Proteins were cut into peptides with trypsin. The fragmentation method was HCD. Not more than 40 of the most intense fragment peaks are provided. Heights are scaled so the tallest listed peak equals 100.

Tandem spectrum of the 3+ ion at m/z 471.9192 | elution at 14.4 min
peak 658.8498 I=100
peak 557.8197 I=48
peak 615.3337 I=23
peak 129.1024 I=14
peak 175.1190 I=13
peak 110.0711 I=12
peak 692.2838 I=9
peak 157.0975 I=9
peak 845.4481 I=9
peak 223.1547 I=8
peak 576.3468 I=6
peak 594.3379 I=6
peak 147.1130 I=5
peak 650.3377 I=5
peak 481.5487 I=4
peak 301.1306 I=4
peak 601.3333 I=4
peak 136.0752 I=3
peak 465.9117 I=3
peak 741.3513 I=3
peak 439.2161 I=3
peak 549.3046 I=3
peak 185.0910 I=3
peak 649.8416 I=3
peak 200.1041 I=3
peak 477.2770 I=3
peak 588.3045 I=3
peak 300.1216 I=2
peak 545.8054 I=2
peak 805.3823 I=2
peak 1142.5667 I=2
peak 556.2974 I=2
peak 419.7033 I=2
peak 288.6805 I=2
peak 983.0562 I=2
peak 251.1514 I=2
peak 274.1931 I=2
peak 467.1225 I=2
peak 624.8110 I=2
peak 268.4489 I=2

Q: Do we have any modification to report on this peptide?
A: None.

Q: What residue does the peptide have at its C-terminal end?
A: It is arginine (R).

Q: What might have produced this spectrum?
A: PSDLRPGDVSSKR
Probability: 0.99

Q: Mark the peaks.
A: 658.8498 -> y12²⁺, 557.8197 -> y10²⁺, 615.3337 -> y11²⁺, 175.1190 -> y1, 157.0975 -> a2, 845.4481 -> y8, 576.3468 -> y5, 650.3377 -> y12-NH3²⁺, 465.9117 -> precursor-H2O³⁺, 549.3046 -> y10-NH3²⁺, 185.0910 -> b2, 649.8416 -> y12-H2O²⁺, 477.2770 -> y4, 300.1216 -> b3, 419.7033 -> b8²⁺, 288.6805 -> y5²⁺

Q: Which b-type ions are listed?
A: b2, b3 and b8.

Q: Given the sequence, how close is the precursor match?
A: Since the calculated m/z is 471.9197, the error works out to -1.0 ppm.

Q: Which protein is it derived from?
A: Caldesmon (CALD1, Q05682), residues 764 to 776.